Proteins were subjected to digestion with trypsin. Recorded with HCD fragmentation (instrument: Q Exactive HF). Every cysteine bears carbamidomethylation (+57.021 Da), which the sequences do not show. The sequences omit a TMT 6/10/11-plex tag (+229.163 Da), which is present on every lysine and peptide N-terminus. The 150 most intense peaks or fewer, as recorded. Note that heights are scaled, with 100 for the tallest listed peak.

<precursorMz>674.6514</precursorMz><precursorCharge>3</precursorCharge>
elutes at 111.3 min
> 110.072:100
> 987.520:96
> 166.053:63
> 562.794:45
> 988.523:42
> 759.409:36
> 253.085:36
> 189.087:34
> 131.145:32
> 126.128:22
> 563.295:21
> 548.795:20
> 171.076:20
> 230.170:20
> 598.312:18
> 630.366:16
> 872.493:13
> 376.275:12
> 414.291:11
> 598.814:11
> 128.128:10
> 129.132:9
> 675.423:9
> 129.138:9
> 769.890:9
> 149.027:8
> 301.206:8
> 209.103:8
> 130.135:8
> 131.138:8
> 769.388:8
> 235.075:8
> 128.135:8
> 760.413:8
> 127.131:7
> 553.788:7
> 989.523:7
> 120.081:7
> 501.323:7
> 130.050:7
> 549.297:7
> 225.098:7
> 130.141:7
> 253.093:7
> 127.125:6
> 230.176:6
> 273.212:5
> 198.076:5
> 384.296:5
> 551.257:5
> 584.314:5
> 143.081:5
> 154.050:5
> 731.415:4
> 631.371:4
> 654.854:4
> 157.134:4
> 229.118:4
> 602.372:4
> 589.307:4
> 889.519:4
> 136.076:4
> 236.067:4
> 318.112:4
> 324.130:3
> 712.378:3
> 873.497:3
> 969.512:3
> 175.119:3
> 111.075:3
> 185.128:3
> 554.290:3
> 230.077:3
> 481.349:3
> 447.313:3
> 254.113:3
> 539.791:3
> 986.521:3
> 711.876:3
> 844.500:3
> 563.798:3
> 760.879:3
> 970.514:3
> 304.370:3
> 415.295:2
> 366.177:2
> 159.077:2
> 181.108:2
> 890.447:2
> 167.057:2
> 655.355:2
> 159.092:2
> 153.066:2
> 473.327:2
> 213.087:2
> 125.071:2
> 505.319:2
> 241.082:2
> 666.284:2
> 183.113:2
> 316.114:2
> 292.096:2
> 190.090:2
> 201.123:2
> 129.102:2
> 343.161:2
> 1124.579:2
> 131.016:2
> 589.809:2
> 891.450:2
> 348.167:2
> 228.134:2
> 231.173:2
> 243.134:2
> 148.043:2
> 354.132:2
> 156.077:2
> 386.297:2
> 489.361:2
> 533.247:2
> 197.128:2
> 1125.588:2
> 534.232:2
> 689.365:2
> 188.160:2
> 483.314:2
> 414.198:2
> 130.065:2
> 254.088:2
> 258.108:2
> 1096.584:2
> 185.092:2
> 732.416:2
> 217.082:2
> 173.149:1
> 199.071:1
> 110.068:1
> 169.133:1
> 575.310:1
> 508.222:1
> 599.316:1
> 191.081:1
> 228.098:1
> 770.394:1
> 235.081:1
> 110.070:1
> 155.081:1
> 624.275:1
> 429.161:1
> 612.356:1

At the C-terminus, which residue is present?
M (methionine).

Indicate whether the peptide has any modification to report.
Yes, modified as follows: oxidation on M16.

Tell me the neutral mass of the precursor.
Neutral mass: 2020.932 Da; formula: (m/z − 1.00728) × 3.

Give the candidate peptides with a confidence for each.
AISEELDHALNDMTSM(+15.99) - secure

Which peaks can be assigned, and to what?
- imm. H, 110.072
- imm. H iso1, 111.075
- reporter, 126.128
- reporter, 127.125
- reporter, 127.131
- reporter, 128.128
- reporter, 128.135
- reporter, 129.132
- reporter, 129.138
- reporter, 130.135
- reporter, 130.141
- reporter, 131.138
- reporter, 131.145
- y1-H2O, 148.043
- AL-CO internal, 157.134
- y1, 166.053
- y1 iso1, 167.057
- HA-CO internal, 181.108
- IS-H2O internal, 183.113
- AL internal, 185.128
- y2-CH4SO, 189.087
- y2-CH4SO iso1, 190.090
- SE-H2O internal, 199.071
- IS internal, 201.123
- HA internal, 209.103
- SE internal, 217.082
- DH-CO internal, 225.098
- LN internal, 228.134
- LD internal, 229.118
- ND internal, 230.077
- cleaved tag, 230.170
- cleaved tag iso1, 231.173
- y2-H2O, 235.075
- EL internal, 243.134
- y2, 253.085
- DH internal, 253.093
- y2 iso1, 254.088
- a1, 273.212
- b1, 301.206
- DHA internal, 324.130
- LND internal, 343.161
- y3, 354.132
- LDH internal, 366.177
- a2, 386.297
- ALND internal, 414.198
- b2, 414.291
- b2 iso1, 415.295
- a3, 473.327
- b3-H2O, 483.314
- b3, 501.323
- b8-H2O^2, 553.788
- b8-H2O^2 iso1, 554.290
- b8^2, 562.794
- b8^2 iso1, 563.295
- b8^2 iso2, 563.798
- b9-H2O^2, 589.307
- b9-H2O^2 iso1, 589.809
- b9^2, 598.312
- b9^2 iso1, 598.814
- b9^2 iso2, 599.316
- a4, 602.372
- b4-H2O, 612.356
- b4, 630.366
- b4 iso1, 631.371
- b10^2, 654.854
- b10^2 iso1, 655.355
- b11^2, 711.876
- b11^2 iso1, 712.378
- a5, 731.415
- a5 iso1, 732.416
- b5, 759.409
- b5 iso1, 760.413
- b12-NH3^2, 760.879
- b12^2, 769.388
- b12^2 iso1, 769.890
- b12^2 iso2, 770.394
- a6, 844.500
- b6, 872.493
- b6 iso1, 873.497
- b7-H2O, 969.512
- b7-H2O iso1, 970.514
- b7, 987.520
- b7 iso1, 988.523
- b7 iso2, 989.523
- a8, 1096.584
- b8, 1124.579
- b8 iso1, 1125.588

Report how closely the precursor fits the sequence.
With a calculated m/z of 674.6501, the error comes to +1.9 ppm.